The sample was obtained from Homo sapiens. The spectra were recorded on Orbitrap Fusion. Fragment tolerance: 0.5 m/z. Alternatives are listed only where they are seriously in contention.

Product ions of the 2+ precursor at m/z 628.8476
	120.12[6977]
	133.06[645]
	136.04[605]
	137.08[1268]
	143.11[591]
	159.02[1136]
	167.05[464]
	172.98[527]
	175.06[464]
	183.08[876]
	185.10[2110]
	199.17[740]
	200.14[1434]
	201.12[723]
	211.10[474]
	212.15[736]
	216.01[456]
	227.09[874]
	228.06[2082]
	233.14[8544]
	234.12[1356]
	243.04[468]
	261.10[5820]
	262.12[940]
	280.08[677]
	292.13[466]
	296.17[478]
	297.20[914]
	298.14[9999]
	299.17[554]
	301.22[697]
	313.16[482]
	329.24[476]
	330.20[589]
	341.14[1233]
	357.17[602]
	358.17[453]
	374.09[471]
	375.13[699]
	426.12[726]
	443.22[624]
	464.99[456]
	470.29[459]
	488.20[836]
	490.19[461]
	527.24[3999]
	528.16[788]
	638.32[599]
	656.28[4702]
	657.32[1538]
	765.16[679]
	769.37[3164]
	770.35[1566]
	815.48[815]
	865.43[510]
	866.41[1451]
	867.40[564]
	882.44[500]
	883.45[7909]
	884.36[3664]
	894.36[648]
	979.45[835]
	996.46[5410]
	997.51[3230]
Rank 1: FLINLEGGDIR[Label:13C(6)15N(4)]
Chance of being right: 99%
Mods: a heavy SILAC label on R11; Formula: C50[13C]6H91N11[15N]4O17; Mass error: +0.5 ppm; Taxon: Homo sapiens; Measured neutral mass: 1255.681 Da; Order not shown by the fragments: F1-L2, G7-D9
Annotated peaks: 298.14 = y(2), 233.14 = a(2), 883.45 = y(8), 261.10 = b(2), 996.46 = y(9), 656.28 = y(6), 527.24 = y(5), 884.36 = y(8) isotope, 997.51 = y(9) isotope, 769.37 = y(7), 185.10 = y(1), 657.32 = y(6) isotope, 866.41 = y(8)-NH3, 488.20 = b(4), 979.45 = y(9)-NH3, 528.16 = y(5) isotope, 280.08 = y(2)-H2O, 638.32 = y(6)-H2O, 867.40 = y(8)-NH3 isotope, 865.43 = y(8)-H2O, 374.09 = b(3), 243.04 = b(2)-H2O, 167.05 = y(1)-H2O